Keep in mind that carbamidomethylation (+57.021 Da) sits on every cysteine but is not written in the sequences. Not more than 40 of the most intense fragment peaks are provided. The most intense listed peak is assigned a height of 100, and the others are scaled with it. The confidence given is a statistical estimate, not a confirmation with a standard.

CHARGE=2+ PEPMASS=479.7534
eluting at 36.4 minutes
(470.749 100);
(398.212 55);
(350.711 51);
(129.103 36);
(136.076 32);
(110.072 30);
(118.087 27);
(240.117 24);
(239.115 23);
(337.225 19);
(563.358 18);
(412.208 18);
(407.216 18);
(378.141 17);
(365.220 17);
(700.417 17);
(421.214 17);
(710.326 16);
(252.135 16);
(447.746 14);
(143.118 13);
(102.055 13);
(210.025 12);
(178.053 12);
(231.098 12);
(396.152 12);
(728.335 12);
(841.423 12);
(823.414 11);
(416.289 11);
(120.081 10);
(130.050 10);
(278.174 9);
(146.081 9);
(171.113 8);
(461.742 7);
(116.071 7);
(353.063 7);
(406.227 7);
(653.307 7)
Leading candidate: EEHFKGLV (almost certain)
Modified residues: none; Chemical formula: C44H67N11O13; Share of listed intensity explained: 57%; Cleavages seen: 5 of 7; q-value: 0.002; From protein: Albumin (ALB, P02769); Protein positions: 40-47; Organism: Bos taurus; Order taken from the database: K5-G6
Annotated peaks: 102.055 (a1), 110.072 (H immonium), 118.087 (y1), 120.081 (F immonium), 143.118 (internal GL-CO), 171.113 (internal GL), 231.098 (a2), 350.711 (y6++), 378.141 (b3-H2O), 396.152 (b3), 406.227 (y7-H2O++), 412.208 (b7-H2O++), 416.289 (y4), 421.214 (b7++), 470.749 (p-H2O++), 563.358 (y5), 653.307 (b5-H2O), 700.417 (y6), 710.326 (b6-H2O), 728.335 (b6), 823.414 (b7-H2O), 841.423 (b7)

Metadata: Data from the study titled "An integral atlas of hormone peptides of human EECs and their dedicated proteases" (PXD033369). organism=Homo sapiens. Sample details: genotype: wild type. The experiment did not involve protease digestion of the sample. Data were collected on Orbitrap Exploris 480.